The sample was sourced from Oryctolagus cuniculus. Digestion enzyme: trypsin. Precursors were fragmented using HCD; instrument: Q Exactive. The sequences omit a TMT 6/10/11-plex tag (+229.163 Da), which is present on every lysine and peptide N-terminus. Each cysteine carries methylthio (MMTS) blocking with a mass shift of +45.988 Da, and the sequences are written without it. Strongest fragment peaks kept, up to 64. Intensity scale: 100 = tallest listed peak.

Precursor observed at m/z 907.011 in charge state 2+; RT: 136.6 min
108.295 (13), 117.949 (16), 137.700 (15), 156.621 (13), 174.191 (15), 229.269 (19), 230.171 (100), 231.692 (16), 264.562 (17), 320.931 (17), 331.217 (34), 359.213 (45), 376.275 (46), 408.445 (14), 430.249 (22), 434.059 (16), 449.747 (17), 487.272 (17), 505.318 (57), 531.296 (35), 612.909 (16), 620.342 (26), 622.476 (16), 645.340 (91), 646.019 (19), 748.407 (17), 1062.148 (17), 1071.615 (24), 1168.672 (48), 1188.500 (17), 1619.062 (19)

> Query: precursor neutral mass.
Neutral mass = 2 × (m/z − 1.00728) = 1812.007 Da.

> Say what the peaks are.
230.171: tag ion
645.340: b4
505.318: y2
1168.672: y8
376.275: y1
359.213: b1
531.296: b3
331.217: a1
620.342: y3
1071.615: y7
430.249: b2
748.407: y4

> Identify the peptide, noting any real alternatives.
{"EATNPPIIQDEK": "99%"}

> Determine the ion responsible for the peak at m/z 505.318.
The peak at m/z 505.318 is assigned to y2, which represents the last 2 residues (EK), charge 1+.

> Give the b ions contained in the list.
b1, b2, b3 and b4.